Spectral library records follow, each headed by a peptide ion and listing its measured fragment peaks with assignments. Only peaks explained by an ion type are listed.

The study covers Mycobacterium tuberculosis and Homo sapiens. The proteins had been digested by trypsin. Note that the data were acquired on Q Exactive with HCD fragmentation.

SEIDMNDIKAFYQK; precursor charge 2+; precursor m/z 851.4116
217.0814	100.0 = b(2)
136.0754	67.7 = immonium Y
120.0807	57.7 = immonium F
189.0865	44.0 = a(2)
129.1022	38.9 = y(1)-H2O
258.1440	33.1 = y(2)-NH3
101.0711	31.0 = immonium Q
784.4299	29.1 = y(6)
147.1125	26.9 = y(1)
585.2983	16.2 = y(4)
229.1173	13.7 = internal-ID
275.1694	10.9 = y(2)
686.8279	10.8 = y(11)++
656.3384	10.3 = y(5)
476.1428	9.7 = internal-DMND
1012.5507	9.1 = y(8)
445.1966	8.8 = b(4)
130.0860	8.7 = y(1)-NH3
257.1604	8.7 = y(2)-H2O
361.1182	8.5 = internal-DMN
438.2346	8.1 = y(3)
102.0556	7.8 = immonium E
Confidence: 0.99